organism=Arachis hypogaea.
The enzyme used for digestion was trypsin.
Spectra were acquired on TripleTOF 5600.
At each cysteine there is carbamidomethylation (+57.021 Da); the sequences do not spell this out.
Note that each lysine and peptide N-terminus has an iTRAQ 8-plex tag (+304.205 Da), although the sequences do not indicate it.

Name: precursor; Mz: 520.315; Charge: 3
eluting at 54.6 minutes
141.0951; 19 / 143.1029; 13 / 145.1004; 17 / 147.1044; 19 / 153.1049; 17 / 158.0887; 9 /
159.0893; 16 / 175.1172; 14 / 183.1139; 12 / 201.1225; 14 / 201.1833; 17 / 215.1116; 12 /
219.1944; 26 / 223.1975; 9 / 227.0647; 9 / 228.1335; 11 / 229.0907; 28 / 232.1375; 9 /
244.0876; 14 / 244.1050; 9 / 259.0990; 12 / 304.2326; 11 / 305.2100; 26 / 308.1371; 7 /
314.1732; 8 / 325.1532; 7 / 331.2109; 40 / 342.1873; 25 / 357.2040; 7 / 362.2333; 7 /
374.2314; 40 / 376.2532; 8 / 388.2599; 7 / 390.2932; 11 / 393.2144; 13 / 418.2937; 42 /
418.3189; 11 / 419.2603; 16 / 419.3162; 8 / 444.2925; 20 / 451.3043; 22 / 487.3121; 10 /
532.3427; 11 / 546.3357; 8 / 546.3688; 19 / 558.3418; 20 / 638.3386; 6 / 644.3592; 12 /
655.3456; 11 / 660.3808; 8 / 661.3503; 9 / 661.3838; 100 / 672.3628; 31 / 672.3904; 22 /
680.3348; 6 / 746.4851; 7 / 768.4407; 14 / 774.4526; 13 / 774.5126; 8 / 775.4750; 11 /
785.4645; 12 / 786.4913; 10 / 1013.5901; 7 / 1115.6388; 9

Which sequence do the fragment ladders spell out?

The precursor is at m/z 520.315, its charge is 3+, and its neutral mass is 1557.923 Da.

The y series goes from the C-terminus, and its starting value is water plus a proton (19.018):
y1 175.1172: +156.0994 = R
y2 232.1375: +57.0203 = G
y3 331.2109: +99.0734 = V
y4 444.2925: +113.0816 = L/I
y5 558.3418: +114.0493 = N
y6 672.3904: +114.0486 = N
y7 785.4645: +113.0741 = L/I
y9 1013.5901: +228.1256 = tentatively D + L/I, or E + V, order unknown
Remaining mass between the last y ion and MH+: 545.34 = tentatively L/I + Q, after taking off the terminal +304.21, order unknown

b series read N-terminus first; origin at a proton (1.007):
b1 418.2937: +417.2864 = L/I with the terminal +304.21
b3 661.3838: +243.0901 = tentatively D + Q, or E + N, or G + W, order unknown
b4 774.4526: +113.0688 = L/I
b ion 1115.6388: +341.1862 = an unresolved gap

Between the cleavages of b 418.2937 and y 1013.5901, by the precursor mass: 128.05 = Q
Between the cleavages of b 661.3838 and y 1013.5901, by the precursor mass: 115.04 = D

matched_peptide = IQDILNNIVGR; calculated_mass = 1557.915 Da. These steps cannot tell L from I.

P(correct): 99%
Peak labels: y1 at 175.1172 | y2 at 232.1375 | y3 at 331.2109 | y4 at 444.2925 | y5 at 558.3418 | y6 at 672.3904 | y7 at 785.4645 | y9 at 1013.5901 | b1 at 418.2937 | b3 at 661.3838 | b4 at 774.4526 | b7 at 1115.6388 | y2-NH3 at 215.1116 | y6-NH3 at 655.3456 | y7-NH3 at 768.4407 | b3-NH3 at 644.3592